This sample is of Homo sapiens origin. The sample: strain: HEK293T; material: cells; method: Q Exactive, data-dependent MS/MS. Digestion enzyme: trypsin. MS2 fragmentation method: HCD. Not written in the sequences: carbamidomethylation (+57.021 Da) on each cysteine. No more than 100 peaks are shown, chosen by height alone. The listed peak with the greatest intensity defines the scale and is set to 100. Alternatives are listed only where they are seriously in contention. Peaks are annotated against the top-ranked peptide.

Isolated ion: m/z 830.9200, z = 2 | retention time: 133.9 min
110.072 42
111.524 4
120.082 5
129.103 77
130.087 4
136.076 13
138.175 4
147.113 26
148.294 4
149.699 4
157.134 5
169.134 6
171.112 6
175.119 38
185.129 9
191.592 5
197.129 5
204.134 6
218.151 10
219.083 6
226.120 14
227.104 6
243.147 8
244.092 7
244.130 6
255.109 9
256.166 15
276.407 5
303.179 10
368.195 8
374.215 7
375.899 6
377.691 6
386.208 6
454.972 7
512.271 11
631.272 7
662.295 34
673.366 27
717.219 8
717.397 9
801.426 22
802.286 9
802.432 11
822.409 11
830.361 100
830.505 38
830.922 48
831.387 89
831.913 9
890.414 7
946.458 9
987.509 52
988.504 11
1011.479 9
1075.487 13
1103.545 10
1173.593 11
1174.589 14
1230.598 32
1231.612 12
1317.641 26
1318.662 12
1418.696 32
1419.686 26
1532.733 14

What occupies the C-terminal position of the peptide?
The residue is arginine (R).

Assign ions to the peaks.
175.119 y1, 374.215 y3, 673.366 y6, 801.426 y7, 987.509 y8, 1173.593 y9, 1230.598 y10, 1317.641 y11, 1418.696 y12, 1532.733 y13, 243.147 b2, 226.120 b2-NH3, 822.409 precursor-NH3^2, 830.922 precursor^2, 802.432 y7 isotope, 988.504 y8 isotope, 1174.589 y9 isotope, 1231.612 y10 isotope

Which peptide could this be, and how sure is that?
KNTSGWWQGELQAR (confidence 0.90)

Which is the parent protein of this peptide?
Intersectin-2 (ITSN2, Q9NZM3), residues 1085 to 1098.

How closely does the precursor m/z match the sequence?
The deviation from the calculated m/z of 830.9132 is +8.2 ppm.

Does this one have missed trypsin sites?
Missed cleavage count: 1; located after K1.